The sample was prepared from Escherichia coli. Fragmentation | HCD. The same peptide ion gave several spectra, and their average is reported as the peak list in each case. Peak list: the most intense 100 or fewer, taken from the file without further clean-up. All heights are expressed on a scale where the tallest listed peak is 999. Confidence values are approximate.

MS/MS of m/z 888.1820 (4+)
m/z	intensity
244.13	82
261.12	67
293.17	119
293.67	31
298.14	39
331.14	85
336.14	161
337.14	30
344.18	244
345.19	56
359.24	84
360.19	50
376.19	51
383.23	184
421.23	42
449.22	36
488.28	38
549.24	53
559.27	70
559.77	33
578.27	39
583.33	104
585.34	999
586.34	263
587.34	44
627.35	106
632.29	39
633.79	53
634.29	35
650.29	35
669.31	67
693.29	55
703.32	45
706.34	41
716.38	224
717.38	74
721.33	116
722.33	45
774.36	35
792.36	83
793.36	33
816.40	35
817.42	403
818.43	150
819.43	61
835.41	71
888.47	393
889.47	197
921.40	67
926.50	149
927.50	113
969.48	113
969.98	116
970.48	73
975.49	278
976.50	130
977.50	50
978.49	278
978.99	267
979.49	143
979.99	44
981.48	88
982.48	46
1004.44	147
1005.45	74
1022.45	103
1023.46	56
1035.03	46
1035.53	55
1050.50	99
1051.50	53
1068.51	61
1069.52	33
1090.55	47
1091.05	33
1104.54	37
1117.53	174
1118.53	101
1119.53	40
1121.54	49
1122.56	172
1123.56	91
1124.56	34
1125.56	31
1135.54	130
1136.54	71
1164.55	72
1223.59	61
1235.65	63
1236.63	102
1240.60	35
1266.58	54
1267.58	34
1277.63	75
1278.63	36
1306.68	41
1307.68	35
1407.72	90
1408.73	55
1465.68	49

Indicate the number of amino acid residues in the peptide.
Peptide length = 32 residues.

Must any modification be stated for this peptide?
Yes, the peptide is modified: oxidation on M11.

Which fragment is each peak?
y3 +AIR at 359.24, y4 +E at 488.28, y5 +P at 585.34, y5++ at 293.17, y6 +M at 716.38, y7 +T at 817.42, y9 +SA at 975.49, y10 +F at 1122.56, y11 +L at 1235.65, y12 +A at 1306.68, y13 +T at 1407.72, y18++ at 978.49, y19++ +I at 1035.03, b3 +MGF at 336.14, b4 +I at 449.22, b5 +E at 578.27, b6 +D at 693.29, b7 +V at 792.36, b8 +E at 921.40, b9 +T at 1022.45, b10 +I at 1135.54, y10-H2O at 1104.54, y18-H2O++ at 969.48, y20-NH3++ at 1090.55, b9-H2O at 1004.44, b10-H2O at 1117.53, a4 at 421.23, internal-IM(+15.99) at 261.12, internal-PEA at 298.14, internal-ETI at 344.18, internal-PEGHQ at 549.24, internal-PEGHQT at 650.29, y5++ isotope at 293.67, b3 isotope at 337.14, internal-ETI isotope at 345.19, y5 isotope at 586.34, y5 2nd isotope at 587.34, y6 isotope at 717.38, b7 isotope at 793.36, y7 isotope at 818.43, y7 2nd isotope at 819.43, y18-H2O++ isotope at 969.98, y18-H2O++ 2nd isotope at 970.48, y9 isotope at 976.50, y9 2nd isotope at 977.50, y18++ isotope at 978.99, y18++ 2nd isotope at 979.49, y18++ 3rd isotope at 979.99, b9-H2O isotope at 1005.45, b9 isotope at 1023.46, y19++ isotope at 1035.53, y20-NH3++ isotope at 1091.05, b10-H2O isotope at 1118.53, b10-H2O 2nd isotope at 1119.53, y10 isotope at 1123.56, y10 2nd isotope at 1124.56, y10 3rd isotope at 1125.56, b10 isotope at 1136.54, y12 isotope at 1307.68, y13 isotope at 1408.73

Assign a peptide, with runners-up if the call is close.
MGFIEDVETIM(+15.99)AQIPEGHQTALFSATMPEAIR
Confidence in the match: confident

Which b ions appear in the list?
b3, b4, b5, b6, b7, b8, b9 and b10.

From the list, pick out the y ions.
y3, y4, y5, y6, y7, y9, y10, y11, y12, y13, y18 and y19.

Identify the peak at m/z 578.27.
The ion observed at m/z 578.27 is b5. It represents the first 5 residues (MGFIE), charge 1+.

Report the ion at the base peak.
m/z 585.34 = y5; the last 5 residues (PEAIR), charge 1+.